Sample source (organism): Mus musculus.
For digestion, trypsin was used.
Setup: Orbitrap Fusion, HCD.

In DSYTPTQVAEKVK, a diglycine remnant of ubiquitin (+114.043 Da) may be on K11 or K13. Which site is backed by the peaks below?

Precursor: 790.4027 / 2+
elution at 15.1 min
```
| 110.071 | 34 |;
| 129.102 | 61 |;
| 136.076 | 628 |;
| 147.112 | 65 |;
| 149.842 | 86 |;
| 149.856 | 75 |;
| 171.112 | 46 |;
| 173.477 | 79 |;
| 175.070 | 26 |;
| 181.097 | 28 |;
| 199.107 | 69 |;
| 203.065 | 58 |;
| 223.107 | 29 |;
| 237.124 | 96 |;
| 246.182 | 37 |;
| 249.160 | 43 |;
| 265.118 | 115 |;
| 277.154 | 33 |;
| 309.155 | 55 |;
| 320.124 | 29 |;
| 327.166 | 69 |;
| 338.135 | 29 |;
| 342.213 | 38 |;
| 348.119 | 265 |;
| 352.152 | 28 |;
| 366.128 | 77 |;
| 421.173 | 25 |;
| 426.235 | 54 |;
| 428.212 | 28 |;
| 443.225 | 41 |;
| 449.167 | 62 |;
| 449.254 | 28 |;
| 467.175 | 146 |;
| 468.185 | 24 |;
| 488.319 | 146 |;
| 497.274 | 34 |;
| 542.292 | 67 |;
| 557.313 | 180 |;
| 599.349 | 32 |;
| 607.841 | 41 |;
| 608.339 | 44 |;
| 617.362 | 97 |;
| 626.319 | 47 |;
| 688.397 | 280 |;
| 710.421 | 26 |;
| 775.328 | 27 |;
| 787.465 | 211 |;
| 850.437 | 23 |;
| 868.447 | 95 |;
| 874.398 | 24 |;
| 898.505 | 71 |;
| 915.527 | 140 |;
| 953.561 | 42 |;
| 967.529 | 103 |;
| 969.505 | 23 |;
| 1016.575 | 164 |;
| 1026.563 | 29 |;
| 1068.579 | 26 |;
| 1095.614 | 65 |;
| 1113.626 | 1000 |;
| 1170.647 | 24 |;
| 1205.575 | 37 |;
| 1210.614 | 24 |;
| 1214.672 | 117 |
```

DSYTPTQVAEK(gg)VK, modified at K11. Evidence: y1 at 147.112 and y2 at 246.182. Fits K11. Does not fit K13.

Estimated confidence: 99%
Fragment assignments: 147.112 y1, 246.182 y2, 488.319 y3, 617.362 y4, 688.397 y5, 787.465 y6, 915.527 y7, 1016.575 y8, 1113.626 y9, 557.313 y9 2+, 1214.672 y10, 607.841 y10 2+, 203.065 b2, 366.128 b3, 467.175 b4, 129.102 y1-H2O, 599.349 y4-H2O, 898.505 y7-NH3, 449.254 y7-H2O 2+, 1095.614 y9-H2O, 348.119 b3-H2O, 449.167 b4-H2O, 775.328 b7-H2O, 874.398 b8-H2O, 175.070 a2, 338.135 a3, 171.112 internal-VA, 181.097 internal-TP-H2O, 199.107 internal-TP, 237.124 internal-YT-CO, 265.118 internal-YT, 309.155 internal-PTQ-H2O, 327.166 internal-PTQ, 342.213 internal-K(gg)V, 352.152 internal-SYT, 426.235 internal-PTQV, 428.212 internal-TPTQ, 443.225 internal-AEK(gg), 497.274 internal-PTQVA, 542.292 internal-VAEK(gg), 136.076 imm Y, 608.339 y10 2+ 13C